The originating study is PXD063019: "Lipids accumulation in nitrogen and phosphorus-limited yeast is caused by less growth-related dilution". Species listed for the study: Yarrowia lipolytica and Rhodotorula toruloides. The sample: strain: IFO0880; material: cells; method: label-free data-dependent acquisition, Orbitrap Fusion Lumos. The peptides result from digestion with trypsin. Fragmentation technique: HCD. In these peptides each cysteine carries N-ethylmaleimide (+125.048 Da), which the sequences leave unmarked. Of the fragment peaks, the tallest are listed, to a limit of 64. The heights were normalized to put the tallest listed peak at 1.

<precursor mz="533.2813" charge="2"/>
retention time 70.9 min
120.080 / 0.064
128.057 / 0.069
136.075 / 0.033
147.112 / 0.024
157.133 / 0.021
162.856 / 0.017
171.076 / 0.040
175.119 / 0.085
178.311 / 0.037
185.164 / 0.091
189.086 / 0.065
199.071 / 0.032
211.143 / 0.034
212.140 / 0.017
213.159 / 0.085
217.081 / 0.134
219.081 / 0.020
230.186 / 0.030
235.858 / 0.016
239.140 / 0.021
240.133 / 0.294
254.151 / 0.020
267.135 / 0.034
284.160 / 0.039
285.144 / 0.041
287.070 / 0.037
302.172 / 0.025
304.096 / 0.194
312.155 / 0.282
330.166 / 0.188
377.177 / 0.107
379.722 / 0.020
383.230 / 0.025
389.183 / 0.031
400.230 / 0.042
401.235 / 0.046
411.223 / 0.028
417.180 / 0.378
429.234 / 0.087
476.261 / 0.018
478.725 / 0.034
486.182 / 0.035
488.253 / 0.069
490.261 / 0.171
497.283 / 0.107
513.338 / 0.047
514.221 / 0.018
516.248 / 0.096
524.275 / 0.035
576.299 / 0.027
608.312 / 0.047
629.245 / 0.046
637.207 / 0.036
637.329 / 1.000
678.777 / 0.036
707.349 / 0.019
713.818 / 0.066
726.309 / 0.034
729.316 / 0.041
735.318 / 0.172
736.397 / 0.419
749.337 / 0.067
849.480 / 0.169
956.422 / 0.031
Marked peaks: 120.080: imm(F), 175.119: y1, 185.164: int LV-CO, 189.086: a2, 199.071: b2-H2O, 213.159: int LV, 217.081: b2, 302.172: a3, 312.155: b3-H2O, 330.166: b3, 377.177: y3, 411.223: b4-H2O, 429.234: b4, 490.261: y4, 524.275: precursor-H2O++, 576.299: b5, 637.329: y5, 736.397: y6, 849.480: y7
Leading candidate: DTLVFLSDR
Estimated confidence: almost certain
PTMs: none
Formula: C47H76N12O16
Error: -2.0 ppm
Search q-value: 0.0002